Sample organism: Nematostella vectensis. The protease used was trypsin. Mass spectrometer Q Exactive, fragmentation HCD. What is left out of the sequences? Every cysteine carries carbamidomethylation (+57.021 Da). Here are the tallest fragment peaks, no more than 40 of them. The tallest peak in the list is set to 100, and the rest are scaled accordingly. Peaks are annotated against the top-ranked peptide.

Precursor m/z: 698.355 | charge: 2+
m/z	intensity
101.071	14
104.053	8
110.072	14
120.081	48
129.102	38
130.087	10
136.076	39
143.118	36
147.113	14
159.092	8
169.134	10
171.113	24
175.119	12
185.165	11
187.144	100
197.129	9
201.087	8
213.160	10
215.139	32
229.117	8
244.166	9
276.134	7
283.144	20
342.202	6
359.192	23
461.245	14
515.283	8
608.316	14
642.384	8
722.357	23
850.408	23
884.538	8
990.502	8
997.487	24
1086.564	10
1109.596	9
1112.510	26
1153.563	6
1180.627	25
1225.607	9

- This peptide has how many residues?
  It contains 12 residues.

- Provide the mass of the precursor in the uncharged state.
  From (m/z − 1.00728) × 2 we get 1394.695 Da.

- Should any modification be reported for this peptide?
  No, nothing to report.

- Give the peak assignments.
  immonium Q (101.071), immonium F (120.081), a2 (143.118), b2 (171.113), y1 (175.119), int. IID (342.202), y4 (461.245), y5 (608.316), y6 (722.357), y7 (850.408), y8 (997.487), y9 (1112.510), y10 (1225.607)

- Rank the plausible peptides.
  GIIDFQNFTNAR
Estimated confidence: 99%

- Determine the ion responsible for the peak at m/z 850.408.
  Peak at m/z 850.408, assigned y7: the last 7 residues (QNFTNAR), charge 1+.

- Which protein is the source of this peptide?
  Protein kintoun (NEMVEDRAFT_v1g211205, A7SEW3), residues 270 to 281.